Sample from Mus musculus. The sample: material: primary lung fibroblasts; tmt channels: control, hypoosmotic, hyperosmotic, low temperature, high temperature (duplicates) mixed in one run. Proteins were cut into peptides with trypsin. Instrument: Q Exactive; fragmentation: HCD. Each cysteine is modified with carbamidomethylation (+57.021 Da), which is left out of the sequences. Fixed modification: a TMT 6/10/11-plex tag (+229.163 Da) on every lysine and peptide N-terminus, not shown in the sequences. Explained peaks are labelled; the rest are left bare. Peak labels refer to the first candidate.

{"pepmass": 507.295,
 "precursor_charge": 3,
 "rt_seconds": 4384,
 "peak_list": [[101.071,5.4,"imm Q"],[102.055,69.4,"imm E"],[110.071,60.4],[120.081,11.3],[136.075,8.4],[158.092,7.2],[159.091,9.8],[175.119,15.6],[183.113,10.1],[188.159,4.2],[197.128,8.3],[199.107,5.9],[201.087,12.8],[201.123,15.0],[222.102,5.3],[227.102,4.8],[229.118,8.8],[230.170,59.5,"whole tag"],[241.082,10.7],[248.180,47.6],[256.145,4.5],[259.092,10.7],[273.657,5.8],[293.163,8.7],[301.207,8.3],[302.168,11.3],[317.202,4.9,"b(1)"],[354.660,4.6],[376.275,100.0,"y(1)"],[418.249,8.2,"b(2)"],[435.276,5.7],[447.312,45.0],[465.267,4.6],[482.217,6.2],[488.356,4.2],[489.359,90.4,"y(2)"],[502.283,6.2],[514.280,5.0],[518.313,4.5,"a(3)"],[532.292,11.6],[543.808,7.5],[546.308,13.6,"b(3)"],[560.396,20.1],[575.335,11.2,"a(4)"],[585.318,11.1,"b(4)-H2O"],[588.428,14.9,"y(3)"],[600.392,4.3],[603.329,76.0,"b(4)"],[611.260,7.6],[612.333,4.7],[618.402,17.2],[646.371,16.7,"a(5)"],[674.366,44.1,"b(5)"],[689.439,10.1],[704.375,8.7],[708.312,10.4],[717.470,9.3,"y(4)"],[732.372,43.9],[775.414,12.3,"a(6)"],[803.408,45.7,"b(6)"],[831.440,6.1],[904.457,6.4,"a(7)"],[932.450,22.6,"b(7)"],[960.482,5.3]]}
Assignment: STQGAEEVLK [firm]
Elemental formula: C60[13C]8H116N14[15N]2O22; Taxon: Mus musculus; Neutral mass: 1518.863 Da; Stretches of unproven order: none